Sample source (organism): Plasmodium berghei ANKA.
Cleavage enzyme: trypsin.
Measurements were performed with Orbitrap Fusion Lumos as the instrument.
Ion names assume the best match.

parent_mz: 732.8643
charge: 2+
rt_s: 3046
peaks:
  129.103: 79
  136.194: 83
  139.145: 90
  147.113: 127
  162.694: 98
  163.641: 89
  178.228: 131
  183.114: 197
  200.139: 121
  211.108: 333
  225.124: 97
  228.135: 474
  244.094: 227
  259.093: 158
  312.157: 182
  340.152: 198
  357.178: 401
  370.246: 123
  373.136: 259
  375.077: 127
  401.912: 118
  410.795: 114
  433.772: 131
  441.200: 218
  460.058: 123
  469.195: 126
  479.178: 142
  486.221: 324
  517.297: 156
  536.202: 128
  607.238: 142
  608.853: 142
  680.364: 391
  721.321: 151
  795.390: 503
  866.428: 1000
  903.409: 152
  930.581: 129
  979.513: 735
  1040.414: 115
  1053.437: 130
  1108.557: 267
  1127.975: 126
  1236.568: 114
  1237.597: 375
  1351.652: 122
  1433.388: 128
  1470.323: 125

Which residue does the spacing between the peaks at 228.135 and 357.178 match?
The residue mass of glutamate (E) is 129.043, which matches the gap of 129.043.

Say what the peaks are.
{"y1": 147.113, "y4": 517.297, "y5": 680.364, "y6": 795.390, "y7": 866.428, "y8": 979.513, "y9": 1108.557, "y10": 1237.597, "y11": 1351.652, "b2": 228.135, "b3": 357.178, "b4": 486.221, "y1-H2O": 129.103, "y3-H2O": 370.246, "b2-NH3": 211.108, "b3-NH3": 340.152, "b4-NH3": 469.195, "a2": 200.139, "internal NE": 244.094, "internal EE": 259.093, "internal NEE": 373.136, "internal ADYE": 479.178, "internal DYEQ": 536.202}

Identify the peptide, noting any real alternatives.
LNEEIADYEQIK (prob. 99%)